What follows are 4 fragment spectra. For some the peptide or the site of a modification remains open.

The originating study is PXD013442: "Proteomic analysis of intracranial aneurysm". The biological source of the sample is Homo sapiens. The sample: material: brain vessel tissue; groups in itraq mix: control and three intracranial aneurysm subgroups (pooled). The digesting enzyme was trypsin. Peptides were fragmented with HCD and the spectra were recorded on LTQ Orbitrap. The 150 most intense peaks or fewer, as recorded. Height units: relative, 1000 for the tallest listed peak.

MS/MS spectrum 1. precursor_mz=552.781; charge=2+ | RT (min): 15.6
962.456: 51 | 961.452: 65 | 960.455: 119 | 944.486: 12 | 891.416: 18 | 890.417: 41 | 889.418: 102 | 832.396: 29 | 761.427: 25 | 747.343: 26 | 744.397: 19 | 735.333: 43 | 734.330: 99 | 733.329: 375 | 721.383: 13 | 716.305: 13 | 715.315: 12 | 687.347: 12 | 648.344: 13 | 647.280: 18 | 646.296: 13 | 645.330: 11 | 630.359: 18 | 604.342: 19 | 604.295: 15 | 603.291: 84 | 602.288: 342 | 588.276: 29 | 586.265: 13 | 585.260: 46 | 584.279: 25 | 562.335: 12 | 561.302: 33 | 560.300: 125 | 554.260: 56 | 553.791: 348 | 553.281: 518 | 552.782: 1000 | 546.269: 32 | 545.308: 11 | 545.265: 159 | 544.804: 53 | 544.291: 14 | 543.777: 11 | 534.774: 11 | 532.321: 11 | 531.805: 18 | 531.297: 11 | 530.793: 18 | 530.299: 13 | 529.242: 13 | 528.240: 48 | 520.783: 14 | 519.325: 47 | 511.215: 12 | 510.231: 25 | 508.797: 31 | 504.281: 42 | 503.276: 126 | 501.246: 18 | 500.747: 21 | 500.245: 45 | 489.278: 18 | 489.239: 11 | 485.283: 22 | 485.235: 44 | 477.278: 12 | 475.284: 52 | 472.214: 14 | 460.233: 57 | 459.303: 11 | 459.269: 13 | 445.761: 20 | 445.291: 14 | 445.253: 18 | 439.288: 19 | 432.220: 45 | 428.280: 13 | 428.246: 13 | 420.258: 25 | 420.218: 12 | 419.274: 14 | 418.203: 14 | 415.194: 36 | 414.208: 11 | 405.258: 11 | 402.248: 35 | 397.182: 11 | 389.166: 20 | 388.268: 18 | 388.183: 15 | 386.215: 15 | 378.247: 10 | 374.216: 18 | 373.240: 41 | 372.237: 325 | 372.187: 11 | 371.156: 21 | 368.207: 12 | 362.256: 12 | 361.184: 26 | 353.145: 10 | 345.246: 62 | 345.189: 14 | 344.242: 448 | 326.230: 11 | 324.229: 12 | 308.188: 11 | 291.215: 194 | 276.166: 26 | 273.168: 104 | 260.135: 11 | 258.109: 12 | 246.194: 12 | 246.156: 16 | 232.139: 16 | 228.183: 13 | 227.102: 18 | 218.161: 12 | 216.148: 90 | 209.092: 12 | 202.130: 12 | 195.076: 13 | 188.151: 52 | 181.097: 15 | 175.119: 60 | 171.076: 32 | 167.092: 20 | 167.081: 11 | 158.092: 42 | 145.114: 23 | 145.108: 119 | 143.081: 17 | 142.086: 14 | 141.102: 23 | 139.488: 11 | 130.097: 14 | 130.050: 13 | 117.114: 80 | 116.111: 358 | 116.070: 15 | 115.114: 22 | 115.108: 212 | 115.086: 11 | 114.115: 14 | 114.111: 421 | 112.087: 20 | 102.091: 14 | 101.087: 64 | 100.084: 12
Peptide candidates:
* [iTRAQ4plex]-AGVMGP[Oxidation]P[Oxidation]GSR (0.75)
* other (0.25)
Fragment matches: imm(R-NH3) = 112.087, tag reporter = 114.111, tag reporter = 114.115, tag reporter = 115.108, tag reporter = 115.114, tag reporter = 116.111, tag reporter = 117.114, GP[Oxidation]-CO internal = 143.081, intact tag = 145.108, y1-NH3 = 158.092, GP[Oxidation] internal = 171.076, y1 = 175.119, a1 = 188.151, b1 = 216.148, P[Oxidation]P[Oxidation] internal = 227.102, P[Oxidation]GS internal = 258.109, b2 = 273.168, a3 = 344.242, a3 isotope = 345.246, P[Oxidation]P[Oxidation]GS internal = 371.156, b3 = 372.237, b3 isotope = 373.240, y4-H2O = 414.208, y4-NH3 = 415.194, y4 = 432.220, a4 = 475.284, b4 = 503.276, b4 isotope = 504.281, y5-NH3 = 528.240, y5-NH3 isotope = 529.242, prec-H2O 2+ = 543.777, y5 = 545.265, y5 isotope = 546.269, prec 2+ = 552.782, prec 2+ isotope = 553.281, b5 = 560.300, b5 isotope = 561.302, y6-H2O = 584.279, y6-NH3 = 585.260, y6-NH3 isotope = 586.265, y6 = 602.288, y6 isotope = 603.291, y6 2nd isotope = 604.295, y7-H2O = 715.315, y7-NH3 = 716.305, y7 = 733.329, y7 isotope = 734.330, y7 2nd isotope = 735.333, y8 = 832.396, y9 = 889.418, y9 isotope = 890.417, y9 2nd isotope = 891.416

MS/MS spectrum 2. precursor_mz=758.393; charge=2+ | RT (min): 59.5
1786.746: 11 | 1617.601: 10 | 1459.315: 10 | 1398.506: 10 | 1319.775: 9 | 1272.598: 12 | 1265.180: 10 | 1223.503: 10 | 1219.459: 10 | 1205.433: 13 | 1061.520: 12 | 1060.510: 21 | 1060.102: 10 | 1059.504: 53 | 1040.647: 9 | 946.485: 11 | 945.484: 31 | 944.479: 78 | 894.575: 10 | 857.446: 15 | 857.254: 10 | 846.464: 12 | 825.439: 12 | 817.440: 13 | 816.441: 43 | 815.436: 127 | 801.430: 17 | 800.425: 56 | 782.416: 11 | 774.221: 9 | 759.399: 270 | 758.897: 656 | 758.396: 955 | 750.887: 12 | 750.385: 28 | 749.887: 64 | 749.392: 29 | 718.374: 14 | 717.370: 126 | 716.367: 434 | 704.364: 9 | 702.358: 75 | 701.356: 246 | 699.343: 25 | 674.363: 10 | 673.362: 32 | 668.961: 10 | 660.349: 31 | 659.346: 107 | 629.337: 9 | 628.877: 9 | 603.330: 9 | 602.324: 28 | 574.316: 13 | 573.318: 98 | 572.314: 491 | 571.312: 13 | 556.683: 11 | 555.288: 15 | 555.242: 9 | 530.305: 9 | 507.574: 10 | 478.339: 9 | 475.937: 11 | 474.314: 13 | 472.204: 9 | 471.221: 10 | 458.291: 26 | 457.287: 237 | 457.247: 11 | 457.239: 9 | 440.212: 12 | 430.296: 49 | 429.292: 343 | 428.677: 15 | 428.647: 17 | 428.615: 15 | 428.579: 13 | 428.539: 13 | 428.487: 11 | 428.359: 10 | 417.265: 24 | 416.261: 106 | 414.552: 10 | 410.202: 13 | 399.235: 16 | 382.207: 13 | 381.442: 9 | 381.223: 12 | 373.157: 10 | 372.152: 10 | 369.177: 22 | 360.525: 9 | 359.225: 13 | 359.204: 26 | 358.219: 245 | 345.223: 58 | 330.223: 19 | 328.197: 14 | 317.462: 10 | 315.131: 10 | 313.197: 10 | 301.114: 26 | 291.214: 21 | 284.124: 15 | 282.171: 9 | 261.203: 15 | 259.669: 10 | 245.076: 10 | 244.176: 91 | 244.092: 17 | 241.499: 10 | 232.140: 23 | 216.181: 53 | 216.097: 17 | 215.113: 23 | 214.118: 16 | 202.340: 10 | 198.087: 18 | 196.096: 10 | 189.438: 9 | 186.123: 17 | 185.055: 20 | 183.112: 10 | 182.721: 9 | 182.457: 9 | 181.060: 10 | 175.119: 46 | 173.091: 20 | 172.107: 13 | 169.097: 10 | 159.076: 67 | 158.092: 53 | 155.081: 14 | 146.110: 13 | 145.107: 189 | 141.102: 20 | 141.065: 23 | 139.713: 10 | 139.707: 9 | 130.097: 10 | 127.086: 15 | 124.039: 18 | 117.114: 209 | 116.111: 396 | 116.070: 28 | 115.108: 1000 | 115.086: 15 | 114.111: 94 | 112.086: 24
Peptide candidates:
* [iTRAQ4plex]-VNVDEVGGE[Carbamidomethyl]ALGR (0.90)
Modifications: an iTRAQ 4-plex tag on the N-terminus and carbamidomethylation on E9; Explained intensity: 86%; Backbone bonds with an ion: 12 of 12; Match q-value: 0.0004; Protein's organism: Homo sapiens
Fragment matches: imm(R-NH3) = 112.086, tag reporter = 114.111, tag reporter = 115.108, tag reporter = 116.111, tag reporter = 117.114, y1-NH3 = 158.092, y1 = 175.119, NV-CO internal = 186.123, NV internal = 214.118, y2-NH3 = 215.113, GE[Carbamidomethyl]-CO internal = 216.097, a1 = 216.181, y2 = 232.140, GE[Carbamidomethyl] internal = 244.092, b1 = 244.176, DE internal = 245.076, GGE[Carbamidomethyl] internal = 301.114, GE[Carbamidomethyl]A internal = 315.131, y3-NH3 = 328.197, a2 = 330.223, y3 = 345.223, b2 = 358.219, b2 isotope = 359.225, GGE[Carbamidomethyl]A internal = 372.152, y4-NH3 = 399.235, y4 = 416.261, y4 isotope = 417.265, a3 = 429.292, a3 isotope = 430.296, b3 = 457.287, b3 isotope = 458.291, b4-NH3 = 555.288, b4 = 572.314, b4 isotope = 573.318, b4 2nd isotope = 574.316, y5 = 602.324, y5 isotope = 603.330, y6 = 659.346, y6 isotope = 660.349, a5 = 673.362, a5 isotope = 674.363, y7-NH3 = 699.343, b5 = 701.356, b5 isotope = 702.358, y7 = 716.367, y7 isotope = 717.370, y7 2nd isotope = 718.374, prec-H2O 2+ = 749.392, prec-NH3 2+ = 749.887, prec-NH3 2+ isotope = 750.385, prec-NH3 2+ 2nd isotope = 750.887, prec 2+ = 758.396, prec 2+ isotope = 758.897, prec 2+ 2nd isotope = 759.399, b6-H2O = 782.416, b6 = 800.425, b6 isotope = 801.430, y8 = 815.436, y8 isotope = 816.441, y8 2nd isotope = 817.440, b7 = 857.446, y9 = 944.479, y9 isotope = 945.484, y9 2nd isotope = 946.485, y10 = 1059.504, y10 isotope = 1060.510, y10 2nd isotope = 1061.520

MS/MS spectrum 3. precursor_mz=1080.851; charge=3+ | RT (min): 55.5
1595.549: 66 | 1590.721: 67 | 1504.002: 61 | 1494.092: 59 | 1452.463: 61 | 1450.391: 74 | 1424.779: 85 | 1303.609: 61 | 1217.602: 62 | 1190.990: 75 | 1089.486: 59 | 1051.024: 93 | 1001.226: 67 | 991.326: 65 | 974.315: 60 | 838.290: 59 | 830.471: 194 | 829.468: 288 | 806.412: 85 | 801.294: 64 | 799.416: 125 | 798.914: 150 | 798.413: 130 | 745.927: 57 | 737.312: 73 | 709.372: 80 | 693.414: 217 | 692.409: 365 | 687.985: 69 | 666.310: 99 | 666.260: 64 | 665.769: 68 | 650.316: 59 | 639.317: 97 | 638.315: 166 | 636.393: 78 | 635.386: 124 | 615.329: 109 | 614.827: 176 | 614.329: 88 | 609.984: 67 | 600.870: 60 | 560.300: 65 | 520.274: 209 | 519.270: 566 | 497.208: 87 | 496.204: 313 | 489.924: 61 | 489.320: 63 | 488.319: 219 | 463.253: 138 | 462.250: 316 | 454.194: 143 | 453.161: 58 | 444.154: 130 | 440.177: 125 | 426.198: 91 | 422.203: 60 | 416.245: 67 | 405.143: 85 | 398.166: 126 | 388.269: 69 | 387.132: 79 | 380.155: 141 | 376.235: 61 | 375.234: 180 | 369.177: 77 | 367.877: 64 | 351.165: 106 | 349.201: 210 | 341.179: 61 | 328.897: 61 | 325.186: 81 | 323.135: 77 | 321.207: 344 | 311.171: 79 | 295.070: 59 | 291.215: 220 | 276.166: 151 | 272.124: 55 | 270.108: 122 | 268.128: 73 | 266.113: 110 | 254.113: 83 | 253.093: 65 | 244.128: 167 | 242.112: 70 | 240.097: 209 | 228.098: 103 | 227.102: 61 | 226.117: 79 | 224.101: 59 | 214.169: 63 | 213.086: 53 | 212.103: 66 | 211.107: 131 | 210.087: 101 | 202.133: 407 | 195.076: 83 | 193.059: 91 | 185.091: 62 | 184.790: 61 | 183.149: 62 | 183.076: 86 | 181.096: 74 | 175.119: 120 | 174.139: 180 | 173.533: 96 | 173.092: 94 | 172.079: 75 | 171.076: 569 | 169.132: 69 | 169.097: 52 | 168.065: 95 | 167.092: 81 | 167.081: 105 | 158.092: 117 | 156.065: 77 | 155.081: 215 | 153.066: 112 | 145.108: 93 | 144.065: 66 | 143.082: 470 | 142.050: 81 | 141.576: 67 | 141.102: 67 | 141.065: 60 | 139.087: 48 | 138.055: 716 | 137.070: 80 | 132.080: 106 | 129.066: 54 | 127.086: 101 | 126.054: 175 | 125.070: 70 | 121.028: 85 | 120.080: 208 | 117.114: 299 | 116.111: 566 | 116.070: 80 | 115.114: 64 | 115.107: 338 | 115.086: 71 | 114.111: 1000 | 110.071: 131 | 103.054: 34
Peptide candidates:
* [iTRAQ4plex]-GFP[Oxidation]GP[Oxidation]P[Oxidation]GP[Oxidation]DGLP[Oxidation]GSMGPP[Oxidation]GTPSVDHGFLVTR (0.15)
* [iTRAQ4plex]-GFP[Oxidation]GPP[Oxidation]GP[Oxidation]DGLP[Oxidation]GSMGP[Oxidation]P[Oxidation]GTPSVDHGFLVTR (0.10)
* [iTRAQ4plex]-GFP[Oxidation]GP[Oxidation]P[Oxidation]GPDGLP[Oxidation]GSMGP[Oxidation]P[Oxidation]GTPSVDHGFLVTR (0.10)
* other (0.65)
Too few site-determining ions to place the modification firmly.
Fragment matches (top candidate): imm(H) = 110.071, tag reporter = 114.111, tag reporter = 115.107, tag reporter = 115.114, tag reporter = 116.111, tag reporter = 117.114, imm(F) = 120.080, intact tag = 145.108, y1-NH3 = 158.092, a1 = 174.139, y1 = 175.119, b1 = 202.133, P[Oxidation]GT-H2O internal = 254.113, GPP[Oxidation] internal = 268.128, P[Oxidation]GT internal = 272.124, y2 = 276.166, a2 = 321.207, GLP[Oxidation]G internal = 341.179, b2 = 349.201, PP[Oxidation]GT internal = 369.177, y3 = 375.234, y3 isotope = 376.235, P[Oxidation]GP[Oxidation]P[Oxidation]G internal = 454.194, b3 = 462.250, b3 isotope = 463.253, y4 = 488.319, y4 isotope = 489.320, b4 = 519.270, b4 isotope = 520.274, y11 2+ = 614.329, y5 = 635.386, y5 isotope = 636.393, y6 = 692.409, y6 isotope = 693.414, y15 2+ = 798.413, y15 2+ isotope = 798.914, y15 2+ 2nd isotope = 799.416, y7 = 829.468, y7 isotope = 830.471

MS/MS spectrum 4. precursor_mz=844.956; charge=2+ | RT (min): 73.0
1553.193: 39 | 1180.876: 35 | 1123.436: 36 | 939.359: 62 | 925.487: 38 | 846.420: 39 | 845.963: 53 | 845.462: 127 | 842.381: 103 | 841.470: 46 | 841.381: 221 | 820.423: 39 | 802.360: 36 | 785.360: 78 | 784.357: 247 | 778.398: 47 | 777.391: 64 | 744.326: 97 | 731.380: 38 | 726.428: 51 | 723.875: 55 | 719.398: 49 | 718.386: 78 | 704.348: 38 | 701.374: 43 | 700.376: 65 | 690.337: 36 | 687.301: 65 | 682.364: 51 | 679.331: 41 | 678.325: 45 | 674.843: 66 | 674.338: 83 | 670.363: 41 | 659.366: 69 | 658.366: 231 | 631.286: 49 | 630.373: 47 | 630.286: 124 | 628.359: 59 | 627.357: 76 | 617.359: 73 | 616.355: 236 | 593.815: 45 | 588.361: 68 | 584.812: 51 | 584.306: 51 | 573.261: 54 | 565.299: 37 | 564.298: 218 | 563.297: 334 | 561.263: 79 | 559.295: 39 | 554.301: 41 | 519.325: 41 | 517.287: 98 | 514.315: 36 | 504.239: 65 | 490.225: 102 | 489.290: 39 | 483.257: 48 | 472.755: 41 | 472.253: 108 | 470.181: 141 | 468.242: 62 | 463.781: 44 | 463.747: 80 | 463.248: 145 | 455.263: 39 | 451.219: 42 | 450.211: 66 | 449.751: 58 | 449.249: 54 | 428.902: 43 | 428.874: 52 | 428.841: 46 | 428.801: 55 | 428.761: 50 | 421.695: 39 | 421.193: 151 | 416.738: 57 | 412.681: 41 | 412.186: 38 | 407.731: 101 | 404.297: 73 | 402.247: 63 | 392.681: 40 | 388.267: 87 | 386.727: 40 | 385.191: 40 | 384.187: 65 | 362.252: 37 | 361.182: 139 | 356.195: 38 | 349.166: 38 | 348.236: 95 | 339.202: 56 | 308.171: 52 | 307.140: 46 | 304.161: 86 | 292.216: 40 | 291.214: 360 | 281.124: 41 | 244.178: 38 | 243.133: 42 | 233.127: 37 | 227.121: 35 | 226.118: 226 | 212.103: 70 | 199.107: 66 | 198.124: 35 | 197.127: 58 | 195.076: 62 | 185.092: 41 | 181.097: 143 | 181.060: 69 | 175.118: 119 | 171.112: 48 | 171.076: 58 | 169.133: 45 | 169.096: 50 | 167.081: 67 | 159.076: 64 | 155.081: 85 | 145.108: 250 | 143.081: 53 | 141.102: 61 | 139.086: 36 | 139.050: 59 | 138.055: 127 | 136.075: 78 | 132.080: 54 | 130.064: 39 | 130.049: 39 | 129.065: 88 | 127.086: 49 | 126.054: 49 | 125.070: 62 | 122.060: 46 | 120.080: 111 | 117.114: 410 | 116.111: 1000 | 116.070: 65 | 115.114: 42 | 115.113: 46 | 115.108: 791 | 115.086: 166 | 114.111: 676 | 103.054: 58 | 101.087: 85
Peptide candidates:
* [iTRAQ4plex]-VPTANVSVVDLTC[Propionamide]R (0.40)
* other (0.60)
Fragment matches: tag reporter = 114.111, tag reporter = 115.108, tag reporter = 115.113, tag reporter = 115.114, tag reporter = 116.111, tag reporter = 117.114, intact tag = 145.108, y1 = 175.118, b1 = 244.178, y2 = 349.166, y3 = 450.211, y3 isotope = 451.219, y4 = 563.297, y4 isotope = 564.298, y4 2nd isotope = 565.299, b5 = 627.357, b5 isotope = 628.359, y5 = 678.325, b6 = 726.428, y6 = 777.391, y6 isotope = 778.398